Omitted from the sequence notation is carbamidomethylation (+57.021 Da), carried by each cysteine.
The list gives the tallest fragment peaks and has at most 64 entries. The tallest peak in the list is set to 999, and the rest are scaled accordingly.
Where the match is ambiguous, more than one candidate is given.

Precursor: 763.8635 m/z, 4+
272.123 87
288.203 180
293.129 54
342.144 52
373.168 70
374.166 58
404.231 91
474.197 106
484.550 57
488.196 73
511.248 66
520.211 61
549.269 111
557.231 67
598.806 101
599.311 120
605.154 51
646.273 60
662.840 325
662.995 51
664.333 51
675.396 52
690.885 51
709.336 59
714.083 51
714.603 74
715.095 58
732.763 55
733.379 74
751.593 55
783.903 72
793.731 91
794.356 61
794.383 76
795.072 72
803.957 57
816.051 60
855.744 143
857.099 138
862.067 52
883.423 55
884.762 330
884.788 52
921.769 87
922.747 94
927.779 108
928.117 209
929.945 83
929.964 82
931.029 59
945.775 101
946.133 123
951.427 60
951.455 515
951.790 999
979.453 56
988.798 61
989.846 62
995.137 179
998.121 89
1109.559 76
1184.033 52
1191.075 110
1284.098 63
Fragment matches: y2 = 288.203 | y10²⁺ = 549.269 | y11²⁺ = 598.806 | y12²⁺ = 662.840 | y14²⁺ = 783.903 | y16²⁺ = 929.964 | y17³⁺ = 662.995 | y20³⁺ = 793.731 | y21³⁺ = 855.744 | y22³⁺ = 884.762 | y23³⁺ = 927.779 | y24³⁺ = 951.455 | b3 = 272.123 | b5 = 488.196 | y9-NH3 = 979.453 | internal-AESW = 474.197 | y11²⁺ 13C = 599.311 | y23³⁺ 13C = 928.117 | y24³⁺ 13C = 951.790
Suggested sequence: AEAESWYQTKYEELQVTAGRHGDDLR
Assignment confidence: highly likely, 90%
Elemental formula: C132H198N38O46; Precursor mass error: -2.4 ppm; Bonds covered: 12 of 25; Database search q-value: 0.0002; Order taken from the database: A1-E2, Y7-T9, Y11-E12, E13-L14, T17-D24, L25-R26

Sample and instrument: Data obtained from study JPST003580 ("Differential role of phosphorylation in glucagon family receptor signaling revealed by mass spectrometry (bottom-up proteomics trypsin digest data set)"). The sample is from Homo sapiens. Sample conditions: strain: FreeStyle 293-F; material: cells; treatment: glucagon (1-29); dose: 1 µM; time: 10 min. Digest: trypsin.